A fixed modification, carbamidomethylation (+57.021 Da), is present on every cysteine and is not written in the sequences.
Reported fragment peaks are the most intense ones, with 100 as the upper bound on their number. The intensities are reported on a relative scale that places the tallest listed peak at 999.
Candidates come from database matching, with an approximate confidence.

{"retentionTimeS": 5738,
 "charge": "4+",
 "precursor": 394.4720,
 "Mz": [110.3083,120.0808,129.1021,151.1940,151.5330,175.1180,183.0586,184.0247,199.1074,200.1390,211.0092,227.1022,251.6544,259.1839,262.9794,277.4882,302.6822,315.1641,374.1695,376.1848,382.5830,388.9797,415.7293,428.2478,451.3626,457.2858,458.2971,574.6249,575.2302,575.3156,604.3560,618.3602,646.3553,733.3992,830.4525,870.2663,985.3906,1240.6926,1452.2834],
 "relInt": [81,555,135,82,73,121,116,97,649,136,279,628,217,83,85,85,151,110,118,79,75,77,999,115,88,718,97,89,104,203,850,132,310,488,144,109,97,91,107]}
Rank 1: AKDIFAVPEFPGKR
Match probability: 0.99
Modified residues: none
Elemental formula: C74H115N19O19
Calculated monoisotopic mass: 1573.8617 Da
Cleavages seen: 10 of 13
Measured neutral mass: 1573.859 Da
Order not fixed by the main ion series: A1-K2, P11-K13
Fragment matches:
415.7293  y7++
604.3560  y5
457.2858  y4
199.1074  internal-PE-CO
227.1022  internal-PE
120.0808  immonium F
733.3992  y6
646.3553  b6
575.3156  b5
302.6822  y5++
830.4525  y7
200.1390  b2
618.3602  a6
175.1180  y1
374.1695  internal-PEF
428.2478  b4
315.1641  b3
277.4882  y7+++
376.1848  internal-DIF

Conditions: Organisms in this study: Leishmania tarentolae and Trypanosoma cruzi cruzi. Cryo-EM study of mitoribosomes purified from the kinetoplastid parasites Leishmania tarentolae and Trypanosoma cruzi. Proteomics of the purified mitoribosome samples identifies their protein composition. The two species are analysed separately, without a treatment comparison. Protein digestion was performed with trypsin. Mass spectrometer: Q Exactive.